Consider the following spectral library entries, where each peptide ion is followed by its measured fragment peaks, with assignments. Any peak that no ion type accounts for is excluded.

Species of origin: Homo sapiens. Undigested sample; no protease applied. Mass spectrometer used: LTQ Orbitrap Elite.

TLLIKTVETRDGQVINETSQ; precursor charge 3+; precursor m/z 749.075
peak 1050.073 / 100.0 (b(19)^2)
peak 1041.567 / 27.3 (b(19)-NH3^2)
peak 1041.069 / 13.5 (b(19)-H2O^2)
peak 1016.042 / 22.7 (y(18)^2)
peak 1006.557 / 76.6 (b(18)^2)
peak 998.051 / 12.1 (b(18)-NH3^2)
peak 997.550 / 9.1 (b(18)-H2O^2)
peak 959.498 / 7.1 (y(17)^2)
peak 956.034 / 46.5 (b(17)^2)
peak 898.562 / 4.7 (b(8))
peak 891.510 / 23.2 (b(16)^2)
peak 834.490 / 86.3 (b(15)^2)
peak 825.985 / 6.7 (b(15)-H2O^2 13C)
peak 825.484 / 5.1 (b(15)-H2O^2)
peak 790.396 / 10.1 (y(7))
peak 777.947 / 34.4 (b(14)^2)
peak 768.941 / 4.4 (b(14)-H2O^2)
peak 728.416 / 20.1 (b(13)^2)
peak 691.326 / 18.9 (y(6))
peak 674.330 / 4.7 (y(12)^2)
peak 578.359 / 5.4 (b(10)^2)
peak 578.242 / 33.6 (y(5))
peak 560.233 / 5.8 (y(5)-H2O)
peak 464.199 / 5.3 (y(4))
peak 335.156 / 6.7 (y(3))
peak 234.109 / 4.6 (y(2))
Match confidence: confident